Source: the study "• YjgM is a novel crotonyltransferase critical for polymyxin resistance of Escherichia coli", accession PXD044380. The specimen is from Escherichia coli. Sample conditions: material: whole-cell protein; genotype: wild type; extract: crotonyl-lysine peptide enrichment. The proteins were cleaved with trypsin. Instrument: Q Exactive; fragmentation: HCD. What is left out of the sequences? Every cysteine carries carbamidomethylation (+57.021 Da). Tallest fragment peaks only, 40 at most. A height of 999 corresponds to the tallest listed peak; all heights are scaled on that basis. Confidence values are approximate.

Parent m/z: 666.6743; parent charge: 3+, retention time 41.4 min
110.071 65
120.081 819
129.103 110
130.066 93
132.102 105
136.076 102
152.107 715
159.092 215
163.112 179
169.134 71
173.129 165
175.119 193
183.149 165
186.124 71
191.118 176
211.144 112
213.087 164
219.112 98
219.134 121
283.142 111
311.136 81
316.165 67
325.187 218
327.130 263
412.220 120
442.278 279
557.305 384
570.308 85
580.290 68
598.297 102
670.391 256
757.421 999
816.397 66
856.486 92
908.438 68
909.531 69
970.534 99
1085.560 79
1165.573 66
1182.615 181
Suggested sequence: FAPLNSWPDNVSLDK(+68.03)AR
Conf.: 0.99
Mods: crotonylation on K15
Chemical formula: C91H136N24O27
Matched intensity: 70%
Bonds covered: 11 of 16
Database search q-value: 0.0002
From protein: Catalase-peroxidase 1 (katG1, Q7A978)
Protein positions: 127-143
Taxon: Escherichia coli
Precursor neutral mass: 1997.001 Da
Assigned peaks:
Imm-F	120.081
Imm-W	159.092
y1	175.119
int(PL-CO)	183.149
a2	191.118
int(PL)	211.144
int(PD)	213.087
b2	219.112
b3	316.165
int(PLN)	325.187
int(PDN)	327.130
int(PLNS)	412.220
y3	442.278
y4	557.305
int(PLNSW)	598.297
y5	670.391
y6	757.421
b7	816.397
y7	856.486
y8	970.534
y9	1085.560
y10-NH3	1165.573
y10	1182.615